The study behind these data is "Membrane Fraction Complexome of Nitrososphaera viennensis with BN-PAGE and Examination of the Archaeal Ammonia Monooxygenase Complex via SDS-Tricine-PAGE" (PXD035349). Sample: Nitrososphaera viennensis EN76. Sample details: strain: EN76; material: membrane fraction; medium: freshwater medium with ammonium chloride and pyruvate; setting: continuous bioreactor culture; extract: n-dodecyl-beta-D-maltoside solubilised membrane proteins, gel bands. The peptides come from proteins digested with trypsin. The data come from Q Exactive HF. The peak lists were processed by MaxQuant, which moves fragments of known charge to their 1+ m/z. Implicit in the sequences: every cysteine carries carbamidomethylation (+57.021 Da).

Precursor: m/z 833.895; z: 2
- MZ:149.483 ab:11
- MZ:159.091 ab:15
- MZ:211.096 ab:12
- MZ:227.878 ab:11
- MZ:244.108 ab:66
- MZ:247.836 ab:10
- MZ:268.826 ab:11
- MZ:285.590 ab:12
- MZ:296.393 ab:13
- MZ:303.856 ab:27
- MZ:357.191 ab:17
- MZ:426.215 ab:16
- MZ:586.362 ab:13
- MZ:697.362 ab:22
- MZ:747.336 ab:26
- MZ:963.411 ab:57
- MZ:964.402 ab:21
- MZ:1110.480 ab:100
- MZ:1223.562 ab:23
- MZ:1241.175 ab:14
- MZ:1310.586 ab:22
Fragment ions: 747.336 -> y7, 963.411 -> y9 +SE, 1110.480 -> y10 +F, 1223.562 -> y11 +L, 1310.586 -> y12 +S, 244.108 -> b2 +GW, 357.191 -> b3 +L, 426.215 -> b4-18, 159.091 -> immonium W
Putative peptide: GWLSLFSESENAGNR [high]
Calculated monoisotopic mass: 1665.7747 Da
Explained intensity: 66%
Backbone bonds with an ion: 6 of 14
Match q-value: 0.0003
Organism: Nitrososphaera viennensis
Precursor neutral mass: 1665.775 Da
Stretches of unproven order: G1-W2, S7-E8, S9-R15